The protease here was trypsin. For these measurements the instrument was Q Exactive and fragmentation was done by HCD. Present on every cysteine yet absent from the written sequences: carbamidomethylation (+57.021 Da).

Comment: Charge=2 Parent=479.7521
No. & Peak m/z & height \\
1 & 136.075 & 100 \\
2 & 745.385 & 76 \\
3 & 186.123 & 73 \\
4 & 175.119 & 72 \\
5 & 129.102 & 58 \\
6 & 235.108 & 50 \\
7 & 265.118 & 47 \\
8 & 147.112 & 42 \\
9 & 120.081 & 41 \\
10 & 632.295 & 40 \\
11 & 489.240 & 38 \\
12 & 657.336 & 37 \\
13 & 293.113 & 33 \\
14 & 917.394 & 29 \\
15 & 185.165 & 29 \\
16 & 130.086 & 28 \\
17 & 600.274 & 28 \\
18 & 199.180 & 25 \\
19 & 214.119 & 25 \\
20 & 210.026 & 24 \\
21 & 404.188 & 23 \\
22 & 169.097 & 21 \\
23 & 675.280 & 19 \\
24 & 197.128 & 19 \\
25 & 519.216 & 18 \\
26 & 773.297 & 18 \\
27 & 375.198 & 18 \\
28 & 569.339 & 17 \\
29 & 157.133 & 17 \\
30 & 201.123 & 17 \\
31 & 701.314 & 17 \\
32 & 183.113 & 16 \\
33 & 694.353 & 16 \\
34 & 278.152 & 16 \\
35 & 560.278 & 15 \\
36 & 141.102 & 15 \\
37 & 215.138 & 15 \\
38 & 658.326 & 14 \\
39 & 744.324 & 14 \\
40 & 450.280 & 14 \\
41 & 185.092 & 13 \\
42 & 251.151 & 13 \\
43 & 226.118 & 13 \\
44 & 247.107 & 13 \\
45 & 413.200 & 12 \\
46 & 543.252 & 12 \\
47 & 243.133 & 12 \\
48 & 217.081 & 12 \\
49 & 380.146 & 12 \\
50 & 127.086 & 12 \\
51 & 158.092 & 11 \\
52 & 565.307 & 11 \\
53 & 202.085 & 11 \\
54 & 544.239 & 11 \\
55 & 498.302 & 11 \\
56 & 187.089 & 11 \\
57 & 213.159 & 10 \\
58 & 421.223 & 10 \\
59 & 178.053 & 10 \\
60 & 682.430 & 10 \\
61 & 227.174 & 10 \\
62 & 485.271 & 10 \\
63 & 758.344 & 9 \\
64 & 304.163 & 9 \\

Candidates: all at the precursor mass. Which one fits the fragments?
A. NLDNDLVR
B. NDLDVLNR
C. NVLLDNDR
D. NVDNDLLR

Best fit: C
The counts of b and y ions that match are 1 for A, 1 for B, 6 for C and 3 for D.

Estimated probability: 99%
Ion assignments: 175.119: y1, 404.188: y3, 519.216: y4, 632.295: y5, 745.385: y6, 214.119: b2, 158.092: y1-17, 186.123: a2